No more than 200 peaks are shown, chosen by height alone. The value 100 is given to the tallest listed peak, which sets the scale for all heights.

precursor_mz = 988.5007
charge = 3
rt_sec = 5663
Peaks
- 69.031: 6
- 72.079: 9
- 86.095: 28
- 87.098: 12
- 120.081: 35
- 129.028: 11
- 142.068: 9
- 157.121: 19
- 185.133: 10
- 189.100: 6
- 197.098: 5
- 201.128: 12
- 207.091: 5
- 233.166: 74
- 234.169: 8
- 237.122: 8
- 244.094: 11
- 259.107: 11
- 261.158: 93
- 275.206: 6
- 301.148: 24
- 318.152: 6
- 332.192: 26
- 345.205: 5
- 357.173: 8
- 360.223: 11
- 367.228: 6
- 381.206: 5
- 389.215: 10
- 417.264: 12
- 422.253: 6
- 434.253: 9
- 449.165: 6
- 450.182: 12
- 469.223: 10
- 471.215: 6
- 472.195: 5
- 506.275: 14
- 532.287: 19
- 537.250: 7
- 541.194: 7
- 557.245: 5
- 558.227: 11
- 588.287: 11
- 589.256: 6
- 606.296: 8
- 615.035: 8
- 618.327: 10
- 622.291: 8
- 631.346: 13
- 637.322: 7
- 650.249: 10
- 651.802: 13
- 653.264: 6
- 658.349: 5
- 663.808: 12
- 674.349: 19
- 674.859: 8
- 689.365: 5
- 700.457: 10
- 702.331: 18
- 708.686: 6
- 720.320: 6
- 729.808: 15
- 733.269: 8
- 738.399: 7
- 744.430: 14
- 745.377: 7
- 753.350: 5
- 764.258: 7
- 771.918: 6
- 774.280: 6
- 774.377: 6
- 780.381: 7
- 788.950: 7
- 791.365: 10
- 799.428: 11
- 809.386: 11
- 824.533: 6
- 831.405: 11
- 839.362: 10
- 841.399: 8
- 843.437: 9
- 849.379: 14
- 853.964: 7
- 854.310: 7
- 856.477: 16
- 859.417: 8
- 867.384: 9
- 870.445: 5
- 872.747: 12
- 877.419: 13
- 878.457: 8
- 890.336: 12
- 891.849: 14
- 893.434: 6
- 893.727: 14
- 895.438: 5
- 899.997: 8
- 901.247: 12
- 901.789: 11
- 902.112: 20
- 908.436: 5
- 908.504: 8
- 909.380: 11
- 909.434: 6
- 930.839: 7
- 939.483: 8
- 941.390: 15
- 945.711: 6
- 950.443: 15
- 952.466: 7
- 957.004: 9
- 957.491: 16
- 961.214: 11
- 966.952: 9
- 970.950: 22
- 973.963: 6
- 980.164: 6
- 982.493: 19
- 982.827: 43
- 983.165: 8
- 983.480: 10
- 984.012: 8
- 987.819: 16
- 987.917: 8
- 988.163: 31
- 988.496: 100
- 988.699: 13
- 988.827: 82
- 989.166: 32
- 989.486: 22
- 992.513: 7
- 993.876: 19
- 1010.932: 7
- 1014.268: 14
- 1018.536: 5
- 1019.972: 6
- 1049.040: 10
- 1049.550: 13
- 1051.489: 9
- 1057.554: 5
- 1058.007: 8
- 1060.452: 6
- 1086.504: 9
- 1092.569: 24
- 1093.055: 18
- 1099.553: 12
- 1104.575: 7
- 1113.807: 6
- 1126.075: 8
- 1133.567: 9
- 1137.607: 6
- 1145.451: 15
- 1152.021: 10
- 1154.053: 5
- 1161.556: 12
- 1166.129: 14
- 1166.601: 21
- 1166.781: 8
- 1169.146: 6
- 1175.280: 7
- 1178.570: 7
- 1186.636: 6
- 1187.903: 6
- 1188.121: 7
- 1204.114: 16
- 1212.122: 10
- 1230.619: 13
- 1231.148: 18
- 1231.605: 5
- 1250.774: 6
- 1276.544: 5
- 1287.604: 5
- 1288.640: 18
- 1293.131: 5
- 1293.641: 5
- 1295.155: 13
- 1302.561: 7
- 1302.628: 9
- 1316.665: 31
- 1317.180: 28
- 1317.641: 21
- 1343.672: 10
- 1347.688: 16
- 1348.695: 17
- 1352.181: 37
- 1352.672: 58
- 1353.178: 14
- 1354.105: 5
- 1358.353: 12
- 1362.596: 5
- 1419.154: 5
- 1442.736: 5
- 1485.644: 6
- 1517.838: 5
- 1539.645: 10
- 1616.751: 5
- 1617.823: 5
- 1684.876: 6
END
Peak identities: V immonium (72.079), L/I immonium (86.095), F immonium (120.081), a2 (233.166), a2 13C (234.169), b2 (261.158), b3 (332.192), int. LAGD (357.173), b4 (389.215), int. GDEF (449.165), y5 (532.287), y6 (631.346), y12++ (674.349), y7 (744.430), y14++ (799.428), b8-H2O (849.379), b8 (867.384), y17++ (957.004), prec-H2O+++ (982.493), prec-NH3+++ (982.827), prec-NH3+++ 13C (983.165), y18-NH3++ (984.012), prec+++ (988.496), prec+++ 13C (988.827), prec+++ 13C2 (989.166), y18++ (992.513), y9-NH3 (1018.536), b19-H2O++ (1019.972), y19++ (1049.040), y19++ 13C (1049.550), b10 (1051.489), y20++ (1092.569), y21++ (1166.129), y22++ (1230.619), b24++ (1302.628), y24++ (1316.665), y25-NH3++ (1343.672), y12 (1347.688), y12 13C (1348.695), y25++ (1352.181), y25++ 13C (1352.672), y25++ 13C2 (1353.178), y13-H2O (1442.736), b15 (1616.751), y15 (1684.876)
Proposed sequence: FLAGDEFSLADLSHLPNTQYLVTAANR
Assignment confidence: 99%
Modifications: none
Matched intensity: 40%
Protein match: glutathione transferase (L484_011651, W9RF77)
Location: 159-185

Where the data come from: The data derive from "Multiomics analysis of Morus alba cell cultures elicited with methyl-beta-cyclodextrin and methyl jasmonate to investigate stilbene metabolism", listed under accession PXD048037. This sample is of Morus alba origin. The sample: material: suspension culture cells; extract: total protein, phenol extraction, tryptic digest. Cleaved with trypsin. Instrument: 6550 iFunnel Q-TOF LC/MS (fragmentation by CID).